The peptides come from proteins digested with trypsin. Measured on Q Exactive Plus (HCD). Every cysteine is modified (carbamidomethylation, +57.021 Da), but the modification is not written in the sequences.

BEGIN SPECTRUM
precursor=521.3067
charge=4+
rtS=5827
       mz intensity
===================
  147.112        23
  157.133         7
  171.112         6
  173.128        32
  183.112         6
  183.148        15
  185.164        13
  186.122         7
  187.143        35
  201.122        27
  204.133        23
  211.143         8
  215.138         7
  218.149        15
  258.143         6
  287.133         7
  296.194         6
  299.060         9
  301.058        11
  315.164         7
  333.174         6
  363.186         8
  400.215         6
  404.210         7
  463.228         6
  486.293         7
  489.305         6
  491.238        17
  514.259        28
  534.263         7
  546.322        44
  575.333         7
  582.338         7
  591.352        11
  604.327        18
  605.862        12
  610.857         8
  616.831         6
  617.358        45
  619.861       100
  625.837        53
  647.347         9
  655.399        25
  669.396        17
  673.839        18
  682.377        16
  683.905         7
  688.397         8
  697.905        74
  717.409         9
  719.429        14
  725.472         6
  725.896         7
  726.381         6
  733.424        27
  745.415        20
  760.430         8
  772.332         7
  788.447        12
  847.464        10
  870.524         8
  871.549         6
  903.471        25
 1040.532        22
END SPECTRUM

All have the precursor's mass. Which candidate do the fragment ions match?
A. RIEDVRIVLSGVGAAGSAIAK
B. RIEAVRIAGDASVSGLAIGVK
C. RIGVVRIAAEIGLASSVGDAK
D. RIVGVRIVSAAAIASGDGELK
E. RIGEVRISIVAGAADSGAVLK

Candidate A: RIEDVRIVLSGVGAAGSAIAK.

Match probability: 0.99
Peak identities: y1 (147.112), y2-NH3 (201.122), y2 (218.149), internal LSG (258.143), internal AAGS (287.133), y5 (489.305), b4 (514.259), y6 (546.322), b10(2+) (591.352), b11-H2O(2+) (610.857), y7 (617.358), b11(2+) (619.861), b12(2+) (669.396), y8 (688.397), b13(2+) (697.905), b14(2+) (733.424), y9 (745.415), b15-NH3(2+) (760.430), b16-H2O(2+) (788.447)
Likely also present: LSLPIHDAILSAEGK, 3+, precursor 521.96. Ions: y2 (204.133), y3 (333.174), y4 (404.210), y6 (604.327), y7 (717.409), b8 (847.464), y9 (903.471), y10 (1040.532)